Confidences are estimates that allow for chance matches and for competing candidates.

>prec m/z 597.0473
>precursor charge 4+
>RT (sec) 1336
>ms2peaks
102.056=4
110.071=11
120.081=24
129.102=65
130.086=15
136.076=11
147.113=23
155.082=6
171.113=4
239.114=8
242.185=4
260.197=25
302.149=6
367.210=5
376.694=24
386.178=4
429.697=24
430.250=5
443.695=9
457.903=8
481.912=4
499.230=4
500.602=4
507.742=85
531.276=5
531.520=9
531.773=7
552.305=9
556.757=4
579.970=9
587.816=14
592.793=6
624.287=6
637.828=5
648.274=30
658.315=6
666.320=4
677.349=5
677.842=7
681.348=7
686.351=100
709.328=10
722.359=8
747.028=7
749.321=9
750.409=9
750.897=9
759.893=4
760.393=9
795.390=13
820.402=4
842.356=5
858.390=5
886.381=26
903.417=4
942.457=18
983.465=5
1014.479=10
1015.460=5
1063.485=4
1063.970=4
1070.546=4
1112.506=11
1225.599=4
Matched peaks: 102.056 = immonium E | 110.071 = immonium H | 120.081 = immonium F | 129.102 = y1-18 | 130.086 = y1-17 | 136.076 = immonium Y | 147.113 = y1 | 155.082 = PG internal | 239.114 = TH internal | 242.185 = y2-18 | 260.197 = y2 | 302.149 = PGF internal | 367.210 = THK internal | 386.178 = DNR internal | 443.695 = b7^2 | 457.903 = y11^3 | 481.912 = b12^3 | 499.230 = b8-17^2 | 500.602 = y12^3 | 507.742 = b8^2 | 531.520 = y17^4 | 531.773 = y17^4+i | 552.305 = y4 | 579.970 = y14^3 | 592.793 = parent-17^4 | 637.828 = y10^2 | 648.274 = b5 | 658.315 = b11^2 | 666.320 = b16^3 | 677.349 = y11-18^2 | 677.842 = y11-17^2 | 681.348 = y5 | 686.351 = y11^2 | 709.328 = b17^3 | 722.359 = b12^2 | 747.028 = b18^3 | 749.321 = b6 | 750.409 = y12^2 | 795.390 = y6 | 858.390 = a7 | 886.381 = b7 | 942.457 = y7 | 1014.479 = b8 | 1063.485 = b17^2 | 1070.546 = y8
Assignment: FDNRDTHKPGFKFNEYELK
Posterior probability: 99%
Formula: C109H157N29O32; Mass error: +2.2 ppm; Intensity explained: 81%; Cleavages seen: 14 of 18; Protein: Proline--tRNA ligase (proS, F0RGD6); Precursor neutral mass: 2384.160 Da; Residues whose order the peaks leave open: F1-D2, N3-D5, G10-F11

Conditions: Species listed for the study: Cellulophaga lytica and Pseudosulfitobacter pseudonitzschiae. Cells harvested from RMAR agar plates, lysed in SDS/DTT buffer by sonication, digested using protein aggregation capture on microparticles; nano-LC (nLC1000) Orbitrap Exploris 480 data-dependent MS/MS, label-free quantification with MaxQuant. Conditions of this sample: material: cells from agar colonies; medium: RMAR agar (1.2% agar). Protease: trypsin. Instrument used: Orbitrap Exploris 480. Fragmentation used: HCD.